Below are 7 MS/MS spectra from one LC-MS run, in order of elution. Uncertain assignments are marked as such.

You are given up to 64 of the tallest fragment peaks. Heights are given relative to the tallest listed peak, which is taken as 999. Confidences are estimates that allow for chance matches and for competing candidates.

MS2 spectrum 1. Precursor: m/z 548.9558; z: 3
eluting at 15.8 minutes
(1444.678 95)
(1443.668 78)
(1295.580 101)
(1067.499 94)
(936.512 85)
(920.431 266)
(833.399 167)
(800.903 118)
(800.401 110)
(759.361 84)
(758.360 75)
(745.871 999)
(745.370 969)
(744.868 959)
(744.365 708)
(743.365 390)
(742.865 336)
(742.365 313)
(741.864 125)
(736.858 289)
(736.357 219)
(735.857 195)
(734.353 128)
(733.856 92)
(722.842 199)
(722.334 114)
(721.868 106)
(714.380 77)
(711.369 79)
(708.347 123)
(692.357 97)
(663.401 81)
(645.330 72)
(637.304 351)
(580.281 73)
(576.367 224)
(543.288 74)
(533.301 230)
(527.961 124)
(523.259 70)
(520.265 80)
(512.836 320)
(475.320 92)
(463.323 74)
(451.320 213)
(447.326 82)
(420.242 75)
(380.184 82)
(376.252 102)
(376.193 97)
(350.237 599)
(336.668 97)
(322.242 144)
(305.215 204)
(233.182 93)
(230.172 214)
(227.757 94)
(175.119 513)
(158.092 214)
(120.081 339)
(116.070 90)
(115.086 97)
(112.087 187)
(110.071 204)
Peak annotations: none made
Best candidate: no confident match

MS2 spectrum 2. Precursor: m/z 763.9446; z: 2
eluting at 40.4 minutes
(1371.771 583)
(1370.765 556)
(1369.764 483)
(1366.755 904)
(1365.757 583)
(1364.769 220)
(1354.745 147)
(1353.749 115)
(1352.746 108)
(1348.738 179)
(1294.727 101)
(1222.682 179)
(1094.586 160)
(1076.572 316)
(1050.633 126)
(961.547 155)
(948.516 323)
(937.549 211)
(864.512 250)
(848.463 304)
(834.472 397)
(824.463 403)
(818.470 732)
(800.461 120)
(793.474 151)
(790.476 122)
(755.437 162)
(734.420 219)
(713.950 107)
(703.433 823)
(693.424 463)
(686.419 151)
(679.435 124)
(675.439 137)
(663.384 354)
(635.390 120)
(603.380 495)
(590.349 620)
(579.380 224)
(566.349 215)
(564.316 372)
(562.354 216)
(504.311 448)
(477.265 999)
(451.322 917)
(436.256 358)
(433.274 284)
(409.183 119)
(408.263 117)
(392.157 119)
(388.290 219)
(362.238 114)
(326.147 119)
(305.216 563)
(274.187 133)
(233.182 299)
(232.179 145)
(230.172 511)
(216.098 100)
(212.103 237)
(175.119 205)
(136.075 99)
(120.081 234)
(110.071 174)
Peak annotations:
451.322 y1
305.216 whole tag
564.316 b2
436.256 b1
663.384 b3
1076.572 b7
848.463 b5
864.512 y5
734.420 b4
566.349 y2
755.437 p-NH3 2+
961.547 b6
793.474 y4
679.435 y3
635.390 a3
408.263 a1
Best candidate: (+304.21)-MQVANIDK(+304.21)
Probability: 75%
Lower-ranked matches: (+304.21)-QMVANVEK(+304.21) (confidence 25%)
Different peptides fit this precursor.
Likely also present: (+304.21)-GDILMNQK(+304.21) (2+), giving b2 477.265, y2 579.380, b3 590.349, y3 693.424, b4 703.433, y4 824.463, b5 834.472, y5 937.549, b6 948.516, y6 1050.633

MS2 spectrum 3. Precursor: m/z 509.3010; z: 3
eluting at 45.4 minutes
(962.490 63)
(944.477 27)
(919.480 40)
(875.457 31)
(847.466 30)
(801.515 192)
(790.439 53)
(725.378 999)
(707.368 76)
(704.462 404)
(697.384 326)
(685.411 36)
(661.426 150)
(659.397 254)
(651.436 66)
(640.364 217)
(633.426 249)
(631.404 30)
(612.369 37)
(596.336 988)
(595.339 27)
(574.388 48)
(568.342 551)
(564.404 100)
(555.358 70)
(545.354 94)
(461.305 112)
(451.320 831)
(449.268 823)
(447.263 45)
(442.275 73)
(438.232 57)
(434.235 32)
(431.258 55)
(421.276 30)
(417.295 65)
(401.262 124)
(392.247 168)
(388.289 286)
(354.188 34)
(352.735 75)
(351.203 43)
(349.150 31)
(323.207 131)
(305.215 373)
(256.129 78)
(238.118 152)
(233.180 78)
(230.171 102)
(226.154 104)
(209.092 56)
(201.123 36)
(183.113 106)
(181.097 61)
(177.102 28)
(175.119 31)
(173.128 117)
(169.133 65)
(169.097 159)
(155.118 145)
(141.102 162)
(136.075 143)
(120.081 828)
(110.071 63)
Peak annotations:
725.378 b4
596.336 b3
451.320 y1
120.081 immonium F
449.268 b2
568.342 a3
704.462 y4
305.215 whole tag
697.384 a4
633.426 y3
801.515 y5
392.247 b1
141.102 int PA-CO
169.097 int PA
238.118 int PAS(-18.01)
155.118 int S(-18.01)L-CO
401.262 y5 2+
183.113 int S(-18.01)L
564.404 y2
707.368 b4-H2O
352.735 y4 2+
962.490 b7
431.258 b2-H2O
351.203 int PAS(-18.01)L
875.457 b6-H2O
421.276 a2
944.477 b7-H2O
Best candidate: (+304.21)-SGFEPAS(-18.01)LK(+304.21)
Probability: 65%
Lower-ranked matches: none in contention

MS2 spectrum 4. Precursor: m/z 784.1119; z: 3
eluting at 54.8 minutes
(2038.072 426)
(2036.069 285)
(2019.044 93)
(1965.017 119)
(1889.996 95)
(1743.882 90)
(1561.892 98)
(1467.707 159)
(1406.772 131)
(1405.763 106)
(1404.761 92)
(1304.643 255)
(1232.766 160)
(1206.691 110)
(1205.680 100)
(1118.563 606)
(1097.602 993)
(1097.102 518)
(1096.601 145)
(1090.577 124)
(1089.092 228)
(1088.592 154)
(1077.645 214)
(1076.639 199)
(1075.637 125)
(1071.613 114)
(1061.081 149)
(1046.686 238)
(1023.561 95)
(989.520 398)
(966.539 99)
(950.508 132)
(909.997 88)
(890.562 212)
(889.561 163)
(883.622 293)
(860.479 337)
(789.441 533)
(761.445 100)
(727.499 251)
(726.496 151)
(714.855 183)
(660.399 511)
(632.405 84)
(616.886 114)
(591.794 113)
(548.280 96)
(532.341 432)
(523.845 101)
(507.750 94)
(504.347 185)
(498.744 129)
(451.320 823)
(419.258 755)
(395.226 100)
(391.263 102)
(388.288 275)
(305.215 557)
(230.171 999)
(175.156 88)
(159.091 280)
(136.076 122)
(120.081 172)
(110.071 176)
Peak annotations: none made
Best candidate: not identified

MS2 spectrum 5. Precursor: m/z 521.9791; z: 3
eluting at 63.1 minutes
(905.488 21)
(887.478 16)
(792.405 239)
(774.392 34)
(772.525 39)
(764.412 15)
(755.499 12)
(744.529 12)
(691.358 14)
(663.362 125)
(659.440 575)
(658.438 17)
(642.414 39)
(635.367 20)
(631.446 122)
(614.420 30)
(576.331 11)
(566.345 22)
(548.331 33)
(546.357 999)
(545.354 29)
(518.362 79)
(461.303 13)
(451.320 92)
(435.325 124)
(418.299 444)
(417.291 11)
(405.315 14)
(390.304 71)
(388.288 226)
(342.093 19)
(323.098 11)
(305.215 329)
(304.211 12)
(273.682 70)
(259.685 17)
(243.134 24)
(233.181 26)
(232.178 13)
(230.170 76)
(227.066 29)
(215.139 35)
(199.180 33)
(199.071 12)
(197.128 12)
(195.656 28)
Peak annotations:
546.357 b2
659.440 b3
418.299 b1
305.215 whole tag
792.405 y4
663.362 y3
631.446 a3
451.320 y1
518.362 a2
390.304 a1
772.525 b4
642.414 b3-NH3
215.139 int LE-CO
774.392 y4-H2O
548.331 y2-H2O
227.066 int ED(-18.01)
243.134 int LE
566.345 y2
905.488 y5
342.093 int ED(-18.01)D
887.478 y5-H2O
755.499 b4-NH3
199.071 int ED(-18.01)-CO
744.529 a4
Best candidate: (+304.21)-LQLLED(-18.01)DK(+304.21)
Probability: 80%
Lower-ranked matches: (+304.21)-LQLLEDD(-18.01)K(+304.21) (confidence 5%)
Localization is not certain.

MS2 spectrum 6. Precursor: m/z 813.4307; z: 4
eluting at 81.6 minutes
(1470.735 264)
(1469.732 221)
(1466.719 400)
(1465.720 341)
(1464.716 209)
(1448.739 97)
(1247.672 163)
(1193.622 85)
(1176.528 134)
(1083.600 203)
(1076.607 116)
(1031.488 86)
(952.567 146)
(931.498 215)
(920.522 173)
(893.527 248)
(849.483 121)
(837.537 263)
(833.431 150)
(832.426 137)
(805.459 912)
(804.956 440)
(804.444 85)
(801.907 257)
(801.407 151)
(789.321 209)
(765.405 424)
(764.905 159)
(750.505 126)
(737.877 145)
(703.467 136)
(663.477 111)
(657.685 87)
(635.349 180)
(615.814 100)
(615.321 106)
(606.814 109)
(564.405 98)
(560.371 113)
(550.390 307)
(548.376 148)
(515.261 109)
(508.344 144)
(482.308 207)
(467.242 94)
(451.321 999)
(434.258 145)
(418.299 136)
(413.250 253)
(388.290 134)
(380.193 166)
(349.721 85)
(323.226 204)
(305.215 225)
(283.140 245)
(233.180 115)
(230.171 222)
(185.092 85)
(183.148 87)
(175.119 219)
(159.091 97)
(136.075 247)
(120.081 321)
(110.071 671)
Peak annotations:
110.071 immonium H
120.081 immonium F
801.907 b12 2+ isotope
893.527 y8
305.215 whole tag
175.119 y1
931.498 b6
482.308 y4
801.407 b12 2+
833.431 b5 isotope
832.426 b5
615.321 b9 2+
1193.622 y11
Best candidate: (+304.21)-FGGEHVPNSPFQVTALAGDQPSVQPPLR picked at isotope +1
Probability: 70%
Lower-ranked matches: none in contention

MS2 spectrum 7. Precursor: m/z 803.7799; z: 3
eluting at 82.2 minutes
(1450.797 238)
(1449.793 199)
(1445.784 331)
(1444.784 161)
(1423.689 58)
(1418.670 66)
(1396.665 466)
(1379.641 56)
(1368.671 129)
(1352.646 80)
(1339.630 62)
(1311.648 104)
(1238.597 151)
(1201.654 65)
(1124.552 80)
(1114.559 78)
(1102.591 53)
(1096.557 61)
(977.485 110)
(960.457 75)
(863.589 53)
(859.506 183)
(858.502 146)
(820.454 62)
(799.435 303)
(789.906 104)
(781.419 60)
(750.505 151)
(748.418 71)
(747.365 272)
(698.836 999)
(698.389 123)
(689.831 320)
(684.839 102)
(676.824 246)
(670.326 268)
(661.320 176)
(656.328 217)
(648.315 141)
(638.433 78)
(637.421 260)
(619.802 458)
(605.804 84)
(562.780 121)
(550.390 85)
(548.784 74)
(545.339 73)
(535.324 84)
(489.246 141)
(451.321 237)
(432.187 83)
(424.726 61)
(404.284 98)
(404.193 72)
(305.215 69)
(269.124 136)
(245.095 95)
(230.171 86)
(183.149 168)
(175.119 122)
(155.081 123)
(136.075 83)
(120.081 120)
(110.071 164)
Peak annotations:
799.435 b4
637.421 y3
451.321 y1
750.505 y4
698.389 b3
404.284 b1
550.390 y2
535.324 b2
136.075 immonium Y
1114.559 b7
748.418 y11-NH3 2+
305.215 whole tag
1096.557 b7-H2O
781.419 b4-H2O
863.589 y5
Best candidate: (+304.21)-VMYTPM(+15.99)APGNYLISVK(+304.21) picked at isotope +1
Probability: 98%
Lower-ranked matches: none in contention
Modified residues: a TMTpro tag on the N-terminus, oxidation on M6 and a TMTpro tag on K16
Chemical formula: C98[13C]14H180N20[15N]4O29S2
Matched intensity: 19%

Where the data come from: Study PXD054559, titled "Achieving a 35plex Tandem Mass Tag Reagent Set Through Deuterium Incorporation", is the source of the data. Organism of origin: Homo sapiens. The sample: material: cells. Proteolysis was carried out with trypsin. The peptide ions were fragmented by HCD.